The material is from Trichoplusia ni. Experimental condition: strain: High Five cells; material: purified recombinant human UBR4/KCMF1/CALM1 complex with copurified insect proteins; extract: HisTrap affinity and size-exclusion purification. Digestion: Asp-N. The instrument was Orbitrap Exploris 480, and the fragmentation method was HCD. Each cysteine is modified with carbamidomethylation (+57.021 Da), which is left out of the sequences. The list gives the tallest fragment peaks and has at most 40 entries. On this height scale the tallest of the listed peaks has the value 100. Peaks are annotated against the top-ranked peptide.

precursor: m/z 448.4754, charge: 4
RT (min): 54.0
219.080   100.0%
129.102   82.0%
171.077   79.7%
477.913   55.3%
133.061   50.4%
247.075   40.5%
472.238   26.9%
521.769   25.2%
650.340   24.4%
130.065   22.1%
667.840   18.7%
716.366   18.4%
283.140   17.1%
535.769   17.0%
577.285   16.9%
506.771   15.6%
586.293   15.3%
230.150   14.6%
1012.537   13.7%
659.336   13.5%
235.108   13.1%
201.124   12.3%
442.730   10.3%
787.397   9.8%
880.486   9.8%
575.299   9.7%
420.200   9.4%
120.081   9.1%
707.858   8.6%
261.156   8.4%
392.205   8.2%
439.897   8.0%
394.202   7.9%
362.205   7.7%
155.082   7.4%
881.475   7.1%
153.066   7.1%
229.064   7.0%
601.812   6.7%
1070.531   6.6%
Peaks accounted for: 133.061 y1; 155.082 int. PG; 219.080 a2; 229.064 b2-H2O; 230.150 int. TK; 247.075 b2; 261.156 y2; 283.140 int. PGQ; 362.205 y3; 420.200 int. PGQH; 477.913 y12 3+; 506.771 y8 2+; 575.299 y9 2+; 667.840 y11 2+; 707.858 y12-NH3 2+; 716.366 y12 2+; 1012.537 y8
Putative peptide: DMIPGQHPRNPWTKN
Match probability: 99%
Mods: none; Formula: C78H119N25O22S; Matched intensity: 48%; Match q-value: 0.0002; Observed mass: 1789.872 Da